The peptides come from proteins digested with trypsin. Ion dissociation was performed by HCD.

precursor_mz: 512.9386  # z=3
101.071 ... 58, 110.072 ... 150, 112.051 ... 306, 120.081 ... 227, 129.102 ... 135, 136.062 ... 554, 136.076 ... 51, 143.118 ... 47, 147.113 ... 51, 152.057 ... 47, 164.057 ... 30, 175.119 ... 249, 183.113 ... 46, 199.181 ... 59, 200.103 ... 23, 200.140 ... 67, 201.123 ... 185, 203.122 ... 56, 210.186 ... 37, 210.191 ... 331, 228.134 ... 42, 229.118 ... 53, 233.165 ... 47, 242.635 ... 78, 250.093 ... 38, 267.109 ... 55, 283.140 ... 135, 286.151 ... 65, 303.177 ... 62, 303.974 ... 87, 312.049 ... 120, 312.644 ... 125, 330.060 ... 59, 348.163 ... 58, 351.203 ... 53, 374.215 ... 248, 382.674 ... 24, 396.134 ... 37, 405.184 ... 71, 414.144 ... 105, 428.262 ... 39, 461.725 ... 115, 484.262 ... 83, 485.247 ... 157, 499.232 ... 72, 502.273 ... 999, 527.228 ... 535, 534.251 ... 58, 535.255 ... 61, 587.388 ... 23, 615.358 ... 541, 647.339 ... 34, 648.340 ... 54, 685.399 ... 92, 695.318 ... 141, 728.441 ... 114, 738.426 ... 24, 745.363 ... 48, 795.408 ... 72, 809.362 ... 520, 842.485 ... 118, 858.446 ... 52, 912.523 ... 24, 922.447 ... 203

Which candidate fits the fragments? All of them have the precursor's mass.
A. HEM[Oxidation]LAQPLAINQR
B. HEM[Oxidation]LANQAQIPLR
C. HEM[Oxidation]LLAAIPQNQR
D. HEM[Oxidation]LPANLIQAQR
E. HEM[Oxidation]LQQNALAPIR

Answer: D, HEM[Oxidation]LPANLIQAQR. The b and y ions that match come to 5 for A, 4 for B, 5 for C, 17 for D and 4 for E.

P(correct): 0.99
What each peak is:
- 502.273: y4+
- 615.358: y5+
- 527.228: b4+
- 809.362: b7+
- 175.119: y1+
- 374.215: y3+
- 922.447: b8+
- 485.247: y4-NH3+
- 110.072: imm. H
- 695.318: b6+
- 283.140: int PAN
- 312.644: b5++
- 842.485: y7+
- 461.725: b8++
- 728.441: y6+
- 414.144: b3+
- 484.262: y4-H2O+
- 499.232: a4+
- 405.184: b7++
- 200.140: int NL-CO
- 286.151: y2-NH3+
- 303.177: y2+
- 348.163: b6++
- 101.071: imm. Q
- 267.109: b2+
- 858.446: b8-CH4SO+
- 745.363: b7-CH4SO+
- 228.134: int NL
- 396.134: b3-H2O+
- 200.103: int QA